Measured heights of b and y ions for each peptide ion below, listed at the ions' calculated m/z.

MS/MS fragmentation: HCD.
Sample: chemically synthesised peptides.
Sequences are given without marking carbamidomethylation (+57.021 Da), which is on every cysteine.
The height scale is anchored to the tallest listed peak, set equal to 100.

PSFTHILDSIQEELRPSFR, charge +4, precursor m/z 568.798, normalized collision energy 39
175.119|24.2 <y1+>
185.092|11.1 <b2+>
253.640|0.9 <y4++>
285.637|27.8 <b5++>
322.187|2.3 <y2+>
331.690|1.4 <y5++>
332.160|5.9 <b3+>
342.179|7.9 <b6++>
388.232|27.5 <y6++>
398.721|1.6 <b7++>
409.219|1.1 <y3+>
433.208|8.7 <b4+>
452.754|14.7 <y7++>
456.235|5.8 <b8++>
499.751|2.3 <b9++>
506.272|37.8 <y4+>
517.275|11.6 <y8++>
568.309|1.9 <y14+++>
570.267|45.5 <b5+>
581.304|29.5 <y9++>
613.995|11.9 <y15+++>
637.846|12.8 <y10++>
647.678|3.1 <y16+++>
662.373|0.9 <y5+>
681.362|79.6 <y11++>
683.351|7.8 <b6+>
696.701|1.9 <y17+++>
725.711|4.8 <y18+++>
738.876|68.6 <y12++>
775.457|2.8 <y6+>
795.418|100.0 <y13++>
796.435|44.1 <b7+>
851.960|41.7 <y14++>
904.500|0.9 <y7+>
911.462|2.4 <b8+>
920.489|8.9 <y15++>
971.013|3.3 <y16++>
998.494|3.4 <b9+>
1033.542|1.3 <y8+>
1161.601|1.0 <y9+>

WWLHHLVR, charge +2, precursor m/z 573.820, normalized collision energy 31
175.119|28.1 <y1+>
262.669|1.5 <y4++>
274.187|11.2 <y2+>
331.198|25.3 <y5++>
373.166|32.6 <b2+>
387.271|19.9 <y3+>
387.740|21.7 <y6++>
437.230|6.3 <b6++>
480.780|36.0 <y7++>
486.250|7.6 <b3+>
524.330|63.5 <y4+>
623.309|3.1 <b4+>
661.389|82.0 <y5+>
774.473|100.0 <y6+>
873.452|2.4 <b6+>
960.553|21.0 <y7+>
972.520|2.6 <b7+>

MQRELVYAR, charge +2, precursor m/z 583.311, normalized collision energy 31
175.119|100.0 <y1+>
246.156|6.1 <y2+>
260.106|6.8 <b2+>
409.219|10.6 <y3+>
416.207|11.1 <b3+>
453.761|7.1 <y7++>
508.288|22.5 <y4+>
517.791|9.1 <y8++>
545.250|7.5 <b4+>
621.372|27.6 <y5+>
658.334|20.1 <b5+>
750.414|56.1 <y6+>
757.403|59.4 <b6+>
920.466|40.2 <b7+>
991.503|74.3 <b8+>

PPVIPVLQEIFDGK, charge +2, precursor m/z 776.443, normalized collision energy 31
147.113|4.9 <y1+>
195.113|6.4 <b2+>
204.134|27.7 <y2+>
294.181|43.8 <b3+>
319.161|14.9 <y3+>
407.265|68.0 <b4+>
466.230|19.3 <y4+>
504.318|2.0 <b5+>
573.314|8.6 <y10++>
579.314|10.0 <y5+>
603.386|7.6 <b6+>
629.856|4.4 <y11++>
708.356|6.2 <y6+>
716.471|7.8 <b7+>
727.916|5.5 <y13++>
836.415|6.4 <y7+>
844.529|5.1 <b8+>
949.499|9.5 <y8+>
973.572|15.5 <b9+>
1048.567|4.1 <y9+>
1086.656|7.9 <b10+>
1145.620|100.0 <y10+>
1233.724|2.3 <b11+>
1258.704|11.8 <y11+>
1348.751|8.2 <b12+>
1357.773|4.7 <y12+>
1454.825|6.1 <y13+>

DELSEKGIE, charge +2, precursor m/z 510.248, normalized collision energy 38
148.060|41.1 <y1+>
245.077|100.0 <b2+>
261.145|3.8 <y2+>
318.166|1.0 <y3+>
331.671|0.3 <y6++>
358.161|6.5 <b3+>
388.213|0.3 <y7++>
445.193|2.3 <b4+>
446.261|28.8 <y4+>
574.235|0.7 <b5+>
575.304|7.0 <y5+>
662.336|22.4 <y6+>
702.330|0.6 <b6+>
759.352|8.2 <b7+>
775.420|9.2 <y7+>
872.436|0.7 <b8+>

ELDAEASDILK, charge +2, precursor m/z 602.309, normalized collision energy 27
147.113|14.4 <y1+>
243.134|26.1 <b2+>
260.197|16.6 <y2+>
358.161|12.0 <b3+>
373.281|8.1 <y3+>
388.213|1.1 <y7++>
423.732|4.3 <y8++>
429.198|4.7 <b4+>
481.245|2.5 <y9++>
488.308|8.5 <y4+>
537.787|2.5 <y10++>
558.241|2.8 <b5+>
575.340|36.7 <y5+>
646.377|100.0 <y6+>
716.310|0.2 <b7+>
775.420|58.6 <y7+>
831.337|0.8 <b8+>
846.457|30.7 <y8+>
961.484|64.6 <y9+>
1057.505|0.2 <b10+>
1074.568|1.2 <y10+>

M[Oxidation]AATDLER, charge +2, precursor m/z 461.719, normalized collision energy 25
175.119|7.4 <y1+>
219.080|61.2 <b2+>
290.117|24.3 <b3+>
304.162|5.9 <y2+>
317.164|2.4 <y5++>
352.682|2.0 <y6++>
391.165|3.4 <b4+>
417.246|18.6 <y3+>
506.192|2.1 <b5+>
532.273|22.7 <y4+>
619.276|0.3 <b6+>
633.320|71.9 <y5+>
704.357|100.0 <y6+>
748.318|0.5 <b7+>
775.394|29.9 <y7+>

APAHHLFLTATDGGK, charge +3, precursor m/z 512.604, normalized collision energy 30
131.081|7.5 <y3++>
147.113|64.3 <y1+>
169.097|19.1 <b2+>
204.134|9.2 <y2+>
240.134|10.8 <b3+>
261.156|47.6 <y3+>
314.172|9.2 <b6++>
387.706|50.9 <b7++>
444.248|26.7 <b8++>
477.230|26.3 <y5+>
514.252|27.4 <b5+>
548.267|55.6 <y6+>
627.336|31.5 <b6+>
648.838|22.0 <y12++>
649.315|100.0 <y7+>
684.357|25.4 <y13++>
732.883|34.8 <y14++>
762.399|48.4 <y8+>
774.405|27.1 <b7+>
909.468|30.4 <y9+>

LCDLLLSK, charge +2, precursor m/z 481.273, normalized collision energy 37
147.113|17.3 <y1+>
234.145|55.2 <y2+>
274.122|12.0 <b2+>
347.229|44.9 <y3+>
389.149|100.0 <b3+>
424.731|1.5 <y7++>
460.313|19.7 <y4+>
502.233|30.3 <b4+>
573.397|16.2 <y5+>
615.317|4.7 <b5+>
688.424|25.2 <y6+>
848.455|26.5 <y7+>